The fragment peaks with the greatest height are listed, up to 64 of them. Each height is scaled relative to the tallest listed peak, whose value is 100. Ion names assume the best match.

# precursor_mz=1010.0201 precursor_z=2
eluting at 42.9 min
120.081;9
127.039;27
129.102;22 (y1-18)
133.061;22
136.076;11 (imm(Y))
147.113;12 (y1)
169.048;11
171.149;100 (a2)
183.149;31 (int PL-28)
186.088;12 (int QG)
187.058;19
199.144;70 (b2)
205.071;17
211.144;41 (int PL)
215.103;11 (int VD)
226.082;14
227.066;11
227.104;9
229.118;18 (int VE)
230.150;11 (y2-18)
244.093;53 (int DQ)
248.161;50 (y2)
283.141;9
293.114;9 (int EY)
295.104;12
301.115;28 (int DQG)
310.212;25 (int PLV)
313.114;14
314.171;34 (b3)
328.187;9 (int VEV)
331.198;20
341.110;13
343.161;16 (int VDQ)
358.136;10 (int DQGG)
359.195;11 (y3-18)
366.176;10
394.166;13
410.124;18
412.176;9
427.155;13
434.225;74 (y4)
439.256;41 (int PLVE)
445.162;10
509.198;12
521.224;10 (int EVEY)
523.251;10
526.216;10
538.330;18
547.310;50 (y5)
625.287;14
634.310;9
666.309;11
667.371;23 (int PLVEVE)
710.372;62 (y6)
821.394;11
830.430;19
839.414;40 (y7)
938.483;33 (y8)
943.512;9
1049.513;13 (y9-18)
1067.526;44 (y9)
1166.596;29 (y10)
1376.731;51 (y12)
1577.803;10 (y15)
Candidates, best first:
1. VVDQGGSPLVEVEYLGETK (prob. 99%)
Modifications: none
Elemental formula: C89H143N21O32
Precursor mass error: +2.4 ppm
Bond coverage: 13 of 18
Residues the ladder does not order: G5-S7, P8-L9, G16-E17

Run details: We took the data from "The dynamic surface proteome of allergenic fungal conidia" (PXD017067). Sample conditions: organism: Alternaria alternata; material: resting conidia. Proteins were digested with trypsin. Instrument used: Q Exactive.